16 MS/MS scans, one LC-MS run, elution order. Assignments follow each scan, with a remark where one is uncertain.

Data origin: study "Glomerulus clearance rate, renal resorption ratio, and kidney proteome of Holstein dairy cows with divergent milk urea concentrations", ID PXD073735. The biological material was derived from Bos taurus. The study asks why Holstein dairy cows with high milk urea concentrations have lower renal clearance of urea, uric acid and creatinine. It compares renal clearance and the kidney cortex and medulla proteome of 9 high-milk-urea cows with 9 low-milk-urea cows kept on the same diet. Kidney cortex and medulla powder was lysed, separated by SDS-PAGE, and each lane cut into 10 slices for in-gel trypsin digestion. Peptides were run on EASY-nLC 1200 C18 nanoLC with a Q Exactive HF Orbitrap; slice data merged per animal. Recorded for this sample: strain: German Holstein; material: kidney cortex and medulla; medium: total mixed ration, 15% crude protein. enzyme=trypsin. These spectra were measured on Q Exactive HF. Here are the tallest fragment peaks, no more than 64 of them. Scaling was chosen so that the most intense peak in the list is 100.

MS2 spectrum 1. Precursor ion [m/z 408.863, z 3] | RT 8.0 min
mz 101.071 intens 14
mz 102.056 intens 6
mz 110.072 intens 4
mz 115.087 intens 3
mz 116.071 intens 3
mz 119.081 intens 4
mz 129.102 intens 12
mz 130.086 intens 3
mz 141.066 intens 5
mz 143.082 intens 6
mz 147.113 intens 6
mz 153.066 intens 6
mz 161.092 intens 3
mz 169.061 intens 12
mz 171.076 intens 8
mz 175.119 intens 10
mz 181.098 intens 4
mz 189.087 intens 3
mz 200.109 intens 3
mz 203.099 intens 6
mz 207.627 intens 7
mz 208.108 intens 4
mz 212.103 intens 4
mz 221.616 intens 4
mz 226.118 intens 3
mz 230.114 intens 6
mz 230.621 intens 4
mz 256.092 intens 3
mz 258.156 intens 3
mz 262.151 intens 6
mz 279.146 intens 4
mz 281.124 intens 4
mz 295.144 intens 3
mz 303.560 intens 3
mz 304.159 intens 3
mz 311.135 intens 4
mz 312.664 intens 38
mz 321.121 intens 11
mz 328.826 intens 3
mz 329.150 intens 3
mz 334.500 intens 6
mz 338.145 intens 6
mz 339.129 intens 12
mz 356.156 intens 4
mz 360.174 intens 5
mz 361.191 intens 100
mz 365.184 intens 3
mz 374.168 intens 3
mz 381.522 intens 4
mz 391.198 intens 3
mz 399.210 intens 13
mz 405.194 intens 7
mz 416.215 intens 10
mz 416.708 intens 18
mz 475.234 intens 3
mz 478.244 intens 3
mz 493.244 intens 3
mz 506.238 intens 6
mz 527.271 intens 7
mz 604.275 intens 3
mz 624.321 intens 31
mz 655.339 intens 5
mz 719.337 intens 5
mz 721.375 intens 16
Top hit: RTM[+15.9949]TPEQM[+15.9949]AK, probability 80%
Peak annotations: 101.07 -> imm Q | 129.10 -> y1-H2O | 405.19 -> b3 | 203.10 -> b3^2+ | 102.06 -> imm E | 506.24 -> b4 | 147.11 -> y1 | 719.34 -> y6 | 360.17 -> y6^2+ | 655.34 -> y6-CH4SO | 604.28 -> y5-H2O | 493.24 -> y4 | 130.09 -> y1-NH3 | 365.18 -> y3 | 475.23 -> y4-H2O | 478.24 -> a4 | 258.16 -> b2
Further peaks fit a co-eluting peptide: EGSTQPPQHSR, 3+, precursor 408.53. Ions: 175.12 -> y1 | 262.15 -> y2 | 399.21 -> y3 | 527.27 -> y4 | 624.32 -> y5 | 721.38 -> y6

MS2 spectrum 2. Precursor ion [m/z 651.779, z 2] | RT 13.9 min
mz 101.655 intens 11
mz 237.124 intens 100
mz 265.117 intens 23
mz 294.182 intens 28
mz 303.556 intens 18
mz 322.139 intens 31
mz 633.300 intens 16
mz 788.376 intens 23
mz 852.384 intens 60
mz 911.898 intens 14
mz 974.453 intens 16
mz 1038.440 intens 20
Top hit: TYGEPESM[+15.9949]GTSK, probability 90%
Formula: C53H83N13O23S
Peak annotations: 237.12 -> a2 | 852.38 -> y8 | 322.14 -> b3 | 788.38 -> y8-CH4SO | 265.12 -> b2 | 1038.44 -> y10

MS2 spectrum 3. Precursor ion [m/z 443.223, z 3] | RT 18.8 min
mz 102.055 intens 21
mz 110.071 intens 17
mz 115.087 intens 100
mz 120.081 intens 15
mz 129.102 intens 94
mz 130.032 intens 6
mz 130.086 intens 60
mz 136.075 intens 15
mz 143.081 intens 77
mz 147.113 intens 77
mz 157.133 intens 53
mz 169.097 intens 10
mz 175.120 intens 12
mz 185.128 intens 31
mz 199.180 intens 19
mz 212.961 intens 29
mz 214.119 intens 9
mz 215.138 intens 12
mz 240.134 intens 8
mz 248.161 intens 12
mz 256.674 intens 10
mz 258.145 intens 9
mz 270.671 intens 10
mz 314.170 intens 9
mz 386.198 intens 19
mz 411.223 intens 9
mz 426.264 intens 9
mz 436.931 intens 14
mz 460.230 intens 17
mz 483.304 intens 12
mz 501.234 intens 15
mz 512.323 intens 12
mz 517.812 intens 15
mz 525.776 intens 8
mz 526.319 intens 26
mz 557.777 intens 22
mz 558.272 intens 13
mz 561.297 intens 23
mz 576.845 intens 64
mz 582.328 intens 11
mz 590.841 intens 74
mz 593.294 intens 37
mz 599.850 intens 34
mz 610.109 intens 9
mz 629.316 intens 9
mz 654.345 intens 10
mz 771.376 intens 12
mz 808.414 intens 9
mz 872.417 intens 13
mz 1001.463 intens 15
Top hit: AAALEAM[+15.9949]KDYTK, probability 99%
Formula: C57H94N14O20S
Peak annotations: 115.09 -> a2 | 129.10 -> y1-H2O | 143.08 -> b2 | 147.11 -> y1 | 130.09 -> y1-NH3 | 593.29 -> y10^2+ | 561.30 -> y10-CH4SO^2+ | 557.78 -> y9^2+ | 102.06 -> imm E | 136.08 -> imm Y | 1001.46 -> y8 | 501.23 -> y8^2+ | 872.42 -> y7 | 248.16 -> y2 | 654.35 -> y5 | 314.17 -> internal ALE | 808.41 -> y7-CH4SO | 214.12 -> b3 | 411.22 -> y3 | 525.78 -> y9-CH4SO^2+

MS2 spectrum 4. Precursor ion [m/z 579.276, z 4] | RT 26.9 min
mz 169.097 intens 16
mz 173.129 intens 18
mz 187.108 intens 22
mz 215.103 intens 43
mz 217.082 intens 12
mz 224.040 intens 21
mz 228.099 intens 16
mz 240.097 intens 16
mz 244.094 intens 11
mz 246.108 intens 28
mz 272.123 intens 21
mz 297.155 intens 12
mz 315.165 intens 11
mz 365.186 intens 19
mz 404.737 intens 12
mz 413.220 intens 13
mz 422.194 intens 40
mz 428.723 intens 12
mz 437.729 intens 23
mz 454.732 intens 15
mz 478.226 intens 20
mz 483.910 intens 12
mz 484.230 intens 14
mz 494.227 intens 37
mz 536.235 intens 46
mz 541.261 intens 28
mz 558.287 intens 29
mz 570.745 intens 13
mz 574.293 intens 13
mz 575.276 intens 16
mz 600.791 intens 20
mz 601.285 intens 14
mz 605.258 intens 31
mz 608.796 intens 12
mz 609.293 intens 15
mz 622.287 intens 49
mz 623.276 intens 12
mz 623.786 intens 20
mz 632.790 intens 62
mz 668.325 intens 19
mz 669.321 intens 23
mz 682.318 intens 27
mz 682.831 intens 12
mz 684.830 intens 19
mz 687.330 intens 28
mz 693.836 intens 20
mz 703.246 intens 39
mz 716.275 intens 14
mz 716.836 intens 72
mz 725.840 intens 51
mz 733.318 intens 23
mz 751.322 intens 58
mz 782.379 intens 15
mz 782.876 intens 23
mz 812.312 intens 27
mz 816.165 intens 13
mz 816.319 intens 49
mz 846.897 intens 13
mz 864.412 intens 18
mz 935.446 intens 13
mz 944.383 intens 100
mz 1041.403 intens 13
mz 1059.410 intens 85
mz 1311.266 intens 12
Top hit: TDNKVHM[+15.9949]GHLDVSLEQEM[+15.9949]AK, probability 99%
Formula: C95H156N28O35S2
Peak annotations: 716.84 -> b13-H2O^2+ | 632.79 -> b11^2+ | 751.32 -> y6 | 725.84 -> b13^2+ | 622.29 -> y5 | 422.19 -> b11^3+ | 494.23 -> y4 | 605.26 -> y5-NH3 | 558.29 -> b5 | 541.26 -> b5-NH3 | 687.33 -> y6-CH4SO | 682.32 -> b12^2+ | 733.32 -> y6-H2O | 782.88 -> b14^2+ 13C | 623.79 -> b11-H2O^2+ | 365.19 -> y3 | 864.41 -> y7 | 575.28 -> b10^2+ | 782.38 -> b14^2+ | 484.23 -> b13^3+ | 846.90 -> b15^2+ | 217.08 -> b2

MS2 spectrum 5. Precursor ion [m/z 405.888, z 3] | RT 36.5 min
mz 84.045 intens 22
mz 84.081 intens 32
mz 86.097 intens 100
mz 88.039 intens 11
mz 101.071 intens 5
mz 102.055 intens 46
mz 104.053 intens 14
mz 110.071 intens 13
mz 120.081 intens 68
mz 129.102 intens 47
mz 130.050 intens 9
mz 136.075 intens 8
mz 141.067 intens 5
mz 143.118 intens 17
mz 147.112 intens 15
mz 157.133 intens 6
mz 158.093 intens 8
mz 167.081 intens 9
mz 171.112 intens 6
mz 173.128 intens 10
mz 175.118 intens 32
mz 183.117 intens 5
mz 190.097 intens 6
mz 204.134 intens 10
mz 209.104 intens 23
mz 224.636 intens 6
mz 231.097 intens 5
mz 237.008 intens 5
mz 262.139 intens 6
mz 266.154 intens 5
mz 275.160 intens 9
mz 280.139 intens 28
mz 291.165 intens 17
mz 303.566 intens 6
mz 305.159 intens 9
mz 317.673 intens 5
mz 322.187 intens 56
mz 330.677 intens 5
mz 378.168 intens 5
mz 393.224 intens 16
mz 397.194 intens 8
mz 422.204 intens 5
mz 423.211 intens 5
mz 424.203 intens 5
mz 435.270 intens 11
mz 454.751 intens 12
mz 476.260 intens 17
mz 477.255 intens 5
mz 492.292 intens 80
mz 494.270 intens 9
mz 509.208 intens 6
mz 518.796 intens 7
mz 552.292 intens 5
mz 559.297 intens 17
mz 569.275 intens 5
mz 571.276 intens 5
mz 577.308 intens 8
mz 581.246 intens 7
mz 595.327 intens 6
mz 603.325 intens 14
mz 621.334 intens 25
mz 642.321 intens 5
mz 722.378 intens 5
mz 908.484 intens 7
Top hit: AHALTTEGIFR, probability 99%
Formula: C54H86N16O16
Peak annotations: 86.10 -> imm L/I | 492.29 -> y4 | 120.08 -> imm F | 322.19 -> y2 | 102.06 -> imm E | 175.12 -> y1 | 280.14 -> b3 | 621.33 -> y5 | 209.10 -> b2 | 84.05 -> imm E-H2O | 476.26 -> b5-H2O | 143.12 -> internal GI-CO | 393.22 -> b4 | 603.33 -> y5-H2O | 110.07 -> imm H | 435.27 -> y3 | 305.16 -> y2-NH3 | 494.27 -> b5 | 577.31 -> b6-H2O | 158.09 -> y1-NH3 | 171.11 -> internal GI | 722.38 -> y6 | 231.10 -> internal TE

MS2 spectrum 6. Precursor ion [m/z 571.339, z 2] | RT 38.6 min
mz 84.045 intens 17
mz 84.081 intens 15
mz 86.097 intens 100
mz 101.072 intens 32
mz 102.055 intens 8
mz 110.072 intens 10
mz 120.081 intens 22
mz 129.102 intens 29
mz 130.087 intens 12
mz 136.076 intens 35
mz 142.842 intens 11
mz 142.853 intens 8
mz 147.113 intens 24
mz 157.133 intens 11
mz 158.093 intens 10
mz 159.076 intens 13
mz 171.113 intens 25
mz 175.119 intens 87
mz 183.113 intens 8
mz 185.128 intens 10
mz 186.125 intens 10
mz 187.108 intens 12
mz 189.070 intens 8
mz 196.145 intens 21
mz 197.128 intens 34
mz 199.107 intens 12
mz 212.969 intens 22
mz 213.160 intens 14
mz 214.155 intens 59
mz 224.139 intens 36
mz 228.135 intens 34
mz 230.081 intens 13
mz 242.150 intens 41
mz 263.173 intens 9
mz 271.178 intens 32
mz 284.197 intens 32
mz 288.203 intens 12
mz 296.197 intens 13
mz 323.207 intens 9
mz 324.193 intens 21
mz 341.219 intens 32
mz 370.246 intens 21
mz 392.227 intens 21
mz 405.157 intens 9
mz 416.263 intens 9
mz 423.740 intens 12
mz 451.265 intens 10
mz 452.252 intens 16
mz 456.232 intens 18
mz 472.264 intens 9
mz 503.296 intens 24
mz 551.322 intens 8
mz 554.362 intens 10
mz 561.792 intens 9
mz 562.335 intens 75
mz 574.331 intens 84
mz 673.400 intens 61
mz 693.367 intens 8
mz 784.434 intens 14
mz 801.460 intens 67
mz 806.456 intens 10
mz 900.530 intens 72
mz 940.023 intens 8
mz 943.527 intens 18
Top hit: QLVQVASQLR, probability 99%
Formula: C49H88N16O15
Peak annotations: 86.10 -> imm L/I | 175.12 -> y1 | 574.33 -> y5 | 562.34 -> precursor-H2O^2+ | 900.53 -> y8 | 801.46 -> y7 | 673.40 -> y6 | 214.16 -> a2 | 242.15 -> b2 | 224.14 -> b2-H2O | 228.14 -> internal VQ | 271.18 -> y2-NH3 | 341.22 -> b3 | 101.07 -> a1 | 171.11 -> internal VA | 503.30 -> y4 | 324.19 -> b3-NH3 | 392.23 -> y7-H2O^2+ | 84.05 -> imm Q-NH3 | 452.25 -> b4-NH3 | 213.16 -> internal LV | 784.43 -> y7-NH3 | 159.08 -> internal AS | 288.20 -> y2 | 451.27 -> b4-H2O | 158.09 -> y1-NH3 | 323.21 -> b3-H2O | 416.26 -> y3 | 551.32 -> b5-NH3

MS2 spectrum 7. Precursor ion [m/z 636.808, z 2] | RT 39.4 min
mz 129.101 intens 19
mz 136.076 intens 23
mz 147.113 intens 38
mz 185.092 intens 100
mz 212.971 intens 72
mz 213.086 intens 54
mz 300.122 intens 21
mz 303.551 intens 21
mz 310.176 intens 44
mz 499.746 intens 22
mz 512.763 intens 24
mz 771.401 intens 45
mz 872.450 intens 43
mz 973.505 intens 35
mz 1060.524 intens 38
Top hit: DPSTTYNLAYK, probability 99%
Formula: C57H85N13O20
Peak annotations: 185.09 -> a2 | 213.09 -> b2 | 771.40 -> y6 | 310.18 -> y2 | 872.45 -> y7 | 1060.52 -> y9 | 147.11 -> y1 | 973.51 -> y8 | 136.08 -> imm Y | 300.12 -> b3 | 129.10 -> y1-H2O

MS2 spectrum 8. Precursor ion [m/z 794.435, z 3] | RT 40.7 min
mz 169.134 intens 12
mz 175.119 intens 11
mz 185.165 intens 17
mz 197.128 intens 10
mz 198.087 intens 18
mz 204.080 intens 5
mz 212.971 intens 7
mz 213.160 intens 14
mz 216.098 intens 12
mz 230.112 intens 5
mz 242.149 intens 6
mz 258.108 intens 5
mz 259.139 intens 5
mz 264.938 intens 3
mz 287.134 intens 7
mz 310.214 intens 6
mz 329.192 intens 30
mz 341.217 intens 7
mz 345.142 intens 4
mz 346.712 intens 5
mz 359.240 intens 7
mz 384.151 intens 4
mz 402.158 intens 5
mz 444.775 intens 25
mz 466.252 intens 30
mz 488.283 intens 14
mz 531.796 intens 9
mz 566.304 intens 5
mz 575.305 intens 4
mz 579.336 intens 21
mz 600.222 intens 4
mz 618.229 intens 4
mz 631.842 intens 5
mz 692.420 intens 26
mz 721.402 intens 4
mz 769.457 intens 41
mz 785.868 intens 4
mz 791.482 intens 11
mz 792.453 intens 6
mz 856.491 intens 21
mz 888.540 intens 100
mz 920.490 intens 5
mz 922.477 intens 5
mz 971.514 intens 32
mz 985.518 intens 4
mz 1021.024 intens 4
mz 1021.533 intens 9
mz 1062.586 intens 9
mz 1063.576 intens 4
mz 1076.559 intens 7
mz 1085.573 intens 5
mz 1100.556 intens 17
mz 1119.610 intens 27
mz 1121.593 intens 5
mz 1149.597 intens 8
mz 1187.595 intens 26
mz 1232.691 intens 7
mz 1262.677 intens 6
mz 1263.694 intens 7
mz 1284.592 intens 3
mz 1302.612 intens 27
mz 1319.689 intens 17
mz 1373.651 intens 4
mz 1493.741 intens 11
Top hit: VLQATAHAQTQLGC[+71.0371]PVIIHPGR, probability 99%
Formula: C104H173N33O29S
Peak annotations: 888.54 -> y8 | 329.19 -> y3 | 466.25 -> y4 | 1119.61 -> y10 | 692.42 -> y6 | 444.78 -> y8^2+ | 579.34 -> y5 | 185.17 -> a2 | 1319.69 -> b13 | 213.16 -> b2 | 169.13 -> internal PV-CO | 1493.74 -> b14 | 791.48 -> y7 | 175.12 -> y1 | 197.13 -> internal PV | 531.80 -> y9^2+ | 1021.53 -> b10 | 1062.59 -> y9 | 1149.60 -> b11 | 341.22 -> b3 | 1232.69 -> y11 | 1076.56 -> y20-NH3^2+ | 310.21 -> internal PVI | 1262.68 -> b12 | 242.15 -> internal LQ | 920.49 -> b9 | 631.84 -> b12^2+ | 566.30 -> b11-H2O^2+ | 346.71 -> y6^2+ | 230.11 -> internal QT | 575.31 -> b11^2+ | 1021.02 -> y19^2+ | 721.40 -> b7 | 985.52 -> y18^2+
Further peaks fit a co-eluting peptide: GSAADSEDSPAIEAIR, 2+, precursor 794.87. Ions: 216.10 -> b3 | 287.13 -> b4 | 359.24 -> y3 | 402.16 -> b5 | 488.28 -> y4 | 769.46 -> y7 | 856.49 -> y8 | 971.51 -> y9 | 1100.56 -> y10 | 1187.60 -> y11 | 1302.61 -> y12 | 1373.65 -> y13

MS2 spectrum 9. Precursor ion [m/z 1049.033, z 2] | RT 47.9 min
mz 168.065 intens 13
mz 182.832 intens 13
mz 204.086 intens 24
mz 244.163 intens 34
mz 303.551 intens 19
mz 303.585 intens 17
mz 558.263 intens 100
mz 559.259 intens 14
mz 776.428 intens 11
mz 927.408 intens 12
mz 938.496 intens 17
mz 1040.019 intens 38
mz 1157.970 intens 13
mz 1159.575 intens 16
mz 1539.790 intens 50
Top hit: TRGQDPVAIYFTSGTTGTPK, probability 60%
Peak annotations: 558.26 -> b5 | 1539.79 -> y15 | 1040.02 -> precursor-H2O^2+ | 244.16 -> y2 | 938.50 -> b9

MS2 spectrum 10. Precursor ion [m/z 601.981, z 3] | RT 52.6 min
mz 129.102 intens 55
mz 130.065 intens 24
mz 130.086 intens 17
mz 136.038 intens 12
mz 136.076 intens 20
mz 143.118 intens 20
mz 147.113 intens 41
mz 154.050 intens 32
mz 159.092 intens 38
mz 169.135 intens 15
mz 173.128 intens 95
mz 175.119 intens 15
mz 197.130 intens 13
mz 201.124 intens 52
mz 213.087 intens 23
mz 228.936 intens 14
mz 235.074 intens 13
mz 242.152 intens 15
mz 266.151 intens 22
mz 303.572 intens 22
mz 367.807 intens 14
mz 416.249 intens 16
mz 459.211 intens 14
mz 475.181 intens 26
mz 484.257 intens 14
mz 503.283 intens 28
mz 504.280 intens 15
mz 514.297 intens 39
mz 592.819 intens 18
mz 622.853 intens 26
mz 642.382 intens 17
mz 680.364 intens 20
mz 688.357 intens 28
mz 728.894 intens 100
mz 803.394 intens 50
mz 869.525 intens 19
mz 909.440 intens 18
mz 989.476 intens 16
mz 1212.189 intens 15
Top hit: ISM[+15.9949]PDFDLNLKGPNVK, probability 99%
Formula: C80H130N20O25S
Peak annotations: 728.89 -> y13^2+ | 173.13 -> a2 | 129.10 -> y1-H2O | 201.12 -> b2 | 147.11 -> y1 | 514.30 -> y5 | 622.85 -> y11^2+ | 475.18 -> internal PDFD | 213.09 -> internal PD | 680.36 -> y12^2+ | 869.53 -> y8 | 130.09 -> y1-NH3 | 235.07 -> internal SM[+15.9949]
Further peaks fit a co-eluting peptide: SIEELQDWDGQSPATK, 3+, precursor 601.95. Ions: 416.25 -> y4 | 459.21 -> b4 | 503.28 -> y5 | 803.39 -> y8

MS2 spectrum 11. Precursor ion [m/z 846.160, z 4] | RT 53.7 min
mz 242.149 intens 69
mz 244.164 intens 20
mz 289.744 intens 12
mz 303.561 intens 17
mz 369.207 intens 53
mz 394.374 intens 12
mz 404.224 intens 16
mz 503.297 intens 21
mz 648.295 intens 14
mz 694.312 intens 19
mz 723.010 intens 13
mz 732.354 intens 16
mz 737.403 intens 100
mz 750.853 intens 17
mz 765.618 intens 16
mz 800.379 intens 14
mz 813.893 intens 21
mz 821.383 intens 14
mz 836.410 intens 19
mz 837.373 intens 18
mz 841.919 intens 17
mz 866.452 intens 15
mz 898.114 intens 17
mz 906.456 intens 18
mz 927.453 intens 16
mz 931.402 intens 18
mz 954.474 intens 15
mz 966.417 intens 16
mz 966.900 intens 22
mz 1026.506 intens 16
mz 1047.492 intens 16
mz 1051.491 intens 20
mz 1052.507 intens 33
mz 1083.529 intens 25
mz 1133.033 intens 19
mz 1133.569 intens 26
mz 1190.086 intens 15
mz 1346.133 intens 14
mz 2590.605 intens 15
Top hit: LQSQM[+15.9949]SGQQLVDQSHVVLSTM[+15.9949]WEPHVTQR, probability 90%
Formula: C143H229N43O48S2
Peak annotations: 737.40 -> y6 | 242.15 -> b2 | 369.21 -> y6^2+ | 1052.51 -> y8 | 1083.53 -> y18^2+ | 503.30 -> y4 | 694.31 -> y11^2+ | 841.92 -> precursor-NH3^4+ | 750.85 -> y12^2+ | 404.22 -> y3 | 1047.49 -> y27^3+ | 866.45 -> y7

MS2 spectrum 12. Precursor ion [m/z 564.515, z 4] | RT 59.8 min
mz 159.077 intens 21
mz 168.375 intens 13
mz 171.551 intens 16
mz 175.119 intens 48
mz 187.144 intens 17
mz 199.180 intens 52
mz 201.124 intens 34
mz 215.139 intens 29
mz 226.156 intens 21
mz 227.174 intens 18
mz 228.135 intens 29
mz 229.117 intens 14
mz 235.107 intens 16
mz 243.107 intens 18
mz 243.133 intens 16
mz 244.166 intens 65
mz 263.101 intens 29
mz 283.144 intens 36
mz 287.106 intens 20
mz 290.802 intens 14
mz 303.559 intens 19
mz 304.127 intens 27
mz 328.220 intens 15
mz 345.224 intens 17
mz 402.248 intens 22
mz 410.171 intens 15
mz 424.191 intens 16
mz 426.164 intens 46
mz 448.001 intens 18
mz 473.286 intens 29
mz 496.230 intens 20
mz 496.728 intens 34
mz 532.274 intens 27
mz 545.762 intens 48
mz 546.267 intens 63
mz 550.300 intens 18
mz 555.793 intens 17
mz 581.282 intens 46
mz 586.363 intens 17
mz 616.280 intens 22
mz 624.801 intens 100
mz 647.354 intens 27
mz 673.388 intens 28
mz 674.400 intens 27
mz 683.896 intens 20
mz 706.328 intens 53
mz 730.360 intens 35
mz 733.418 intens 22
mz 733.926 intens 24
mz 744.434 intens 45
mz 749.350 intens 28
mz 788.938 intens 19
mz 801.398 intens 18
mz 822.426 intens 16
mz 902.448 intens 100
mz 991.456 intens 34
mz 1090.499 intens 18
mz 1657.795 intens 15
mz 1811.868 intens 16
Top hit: YFDFLSAYSAVNQGHC[+71.0371]HPK, probability 90%
Formula: C103H143N27O29S
Peak annotations: 624.80 -> y11^2+ | 244.17 -> y2 | 546.27 -> y9^2+ 13C | 706.33 -> y12^2+ | 545.76 -> y9^2+ | 581.28 -> y10^2+ | 426.16 -> b3 | 283.14 -> a2 | 991.46 -> y8 | 749.35 -> y6 | 616.28 -> y11-NH3^2+ | 226.16 -> y2-H2O | 496.23 -> y8^2+ | 1811.87 -> y16-H2O | 410.17 -> internal FDF
Further peaks fit a co-eluting peptide: QC[+71.0371]SSGLQAVASIAGGIR, 3+, precursor 563.63. Ions: 175.12 -> y1 | 345.22 -> y3 | 402.25 -> y4 | 586.36 -> y6 | 744.43 -> y8

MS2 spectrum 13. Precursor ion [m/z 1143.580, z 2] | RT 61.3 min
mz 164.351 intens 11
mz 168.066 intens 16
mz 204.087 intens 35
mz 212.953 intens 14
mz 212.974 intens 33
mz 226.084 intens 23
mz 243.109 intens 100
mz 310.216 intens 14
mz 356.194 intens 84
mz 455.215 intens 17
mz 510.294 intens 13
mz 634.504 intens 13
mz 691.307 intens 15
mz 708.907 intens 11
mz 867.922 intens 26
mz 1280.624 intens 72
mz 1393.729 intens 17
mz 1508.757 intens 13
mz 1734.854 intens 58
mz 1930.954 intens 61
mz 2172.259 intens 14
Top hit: NQLPVPEDIPENTETVYTKV, probability 90%
Formula: C101H160N24O36
Peak annotations: 243.11 -> b2 | 356.19 -> b3 | 1280.62 -> y11 | 1930.95 -> y17 | 1734.85 -> y15 | 867.92 -> y15^2+ | 226.08 -> b2-NH3 | 1393.73 -> y12 | 455.22 -> internal PEDI | 310.22 -> internal LPV | 1508.76 -> y13 | 510.29 -> y4

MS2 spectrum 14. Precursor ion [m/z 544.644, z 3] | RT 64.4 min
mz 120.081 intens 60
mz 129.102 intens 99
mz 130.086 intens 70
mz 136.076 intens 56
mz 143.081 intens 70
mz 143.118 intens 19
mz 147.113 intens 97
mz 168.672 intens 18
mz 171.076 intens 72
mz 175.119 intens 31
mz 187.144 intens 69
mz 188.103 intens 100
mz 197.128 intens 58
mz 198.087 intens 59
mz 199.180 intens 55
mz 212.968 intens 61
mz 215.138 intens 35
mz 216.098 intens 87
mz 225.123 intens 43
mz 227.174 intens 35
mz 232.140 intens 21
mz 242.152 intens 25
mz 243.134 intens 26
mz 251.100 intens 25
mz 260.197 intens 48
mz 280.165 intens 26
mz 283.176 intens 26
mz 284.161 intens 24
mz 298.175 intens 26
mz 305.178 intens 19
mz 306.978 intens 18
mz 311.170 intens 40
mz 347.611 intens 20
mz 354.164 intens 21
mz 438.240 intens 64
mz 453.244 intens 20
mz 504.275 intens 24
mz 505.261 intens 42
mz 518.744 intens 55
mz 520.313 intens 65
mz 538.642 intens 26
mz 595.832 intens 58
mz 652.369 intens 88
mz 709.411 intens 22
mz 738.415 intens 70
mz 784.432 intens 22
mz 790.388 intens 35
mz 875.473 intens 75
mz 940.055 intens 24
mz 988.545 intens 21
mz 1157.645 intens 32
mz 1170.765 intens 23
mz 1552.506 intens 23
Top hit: NTILTTLHAFPYIK, probability 99%
Formula: C78H122N18O20
Peak annotations: 188.10 -> a2 | 129.10 -> y1-H2O | 147.11 -> y1 | 652.37 -> y11^2+ | 216.10 -> b2 | 875.47 -> y7 | 738.42 -> y6 | 130.09 -> y1-NH3 | 187.14 -> internal TI-CO | 520.31 -> y4 | 438.24 -> y7^2+ | 120.08 -> imm F | 198.09 -> b2-H2O | 595.83 -> y10^2+ | 197.13 -> internal TI-H2O | 136.08 -> imm Y | 199.18 -> internal IL-CO | 260.20 -> y2 | 311.17 -> b3-H2O | 227.17 -> internal IL | 215.14 -> internal TI | 538.64 -> precursor-H2O^3+ | 988.55 -> y8 | 453.24 -> internal TTLH

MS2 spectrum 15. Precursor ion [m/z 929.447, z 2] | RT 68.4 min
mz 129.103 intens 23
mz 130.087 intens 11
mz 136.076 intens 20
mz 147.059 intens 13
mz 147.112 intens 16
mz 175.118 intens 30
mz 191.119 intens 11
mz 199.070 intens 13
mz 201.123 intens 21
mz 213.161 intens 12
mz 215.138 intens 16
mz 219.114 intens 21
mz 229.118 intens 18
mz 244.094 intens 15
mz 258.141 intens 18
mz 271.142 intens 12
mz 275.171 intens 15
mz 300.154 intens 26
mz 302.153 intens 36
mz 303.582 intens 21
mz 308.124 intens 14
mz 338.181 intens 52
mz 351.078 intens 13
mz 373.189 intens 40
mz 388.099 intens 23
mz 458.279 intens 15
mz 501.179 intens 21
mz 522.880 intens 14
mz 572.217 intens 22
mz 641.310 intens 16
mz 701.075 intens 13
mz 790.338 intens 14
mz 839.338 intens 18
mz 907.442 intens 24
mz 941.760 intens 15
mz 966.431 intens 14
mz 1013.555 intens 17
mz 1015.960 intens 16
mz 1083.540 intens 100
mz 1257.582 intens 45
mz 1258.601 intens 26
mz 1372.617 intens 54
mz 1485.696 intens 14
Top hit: GLMAIDC[+71.0371]PYTGIVDYR, probability 90%
Formula: C82H128N20O25S2
Peak annotations: 1083.54 -> y9 | 1372.62 -> y11 | 338.18 -> y2 | 1257.58 -> y10 | 373.19 -> b4 | 302.15 -> b3 | 175.12 -> y1 | 300.15 -> internal AID | 201.12 -> internal ID-CO | 136.08 -> imm Y | 229.12 -> internal ID | 1485.70 -> y12 | 213.16 -> internal IV

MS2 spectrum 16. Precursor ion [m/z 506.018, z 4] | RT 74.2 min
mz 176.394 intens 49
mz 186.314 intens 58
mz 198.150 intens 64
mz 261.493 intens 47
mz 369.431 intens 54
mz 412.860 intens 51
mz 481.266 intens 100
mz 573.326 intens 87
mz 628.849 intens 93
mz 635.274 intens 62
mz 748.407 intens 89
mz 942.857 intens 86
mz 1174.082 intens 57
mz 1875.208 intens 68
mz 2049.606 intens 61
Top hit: NLEDYLQALNVNM[+15.9949]ALRK, probability 90%
Formula: C87H145N25O28S
Peak annotations: 481.27 -> y8^2+ | 628.85 -> y11-NH3^2+ | 748.41 -> y6 | 573.33 -> y10^2+ | 635.27 -> b5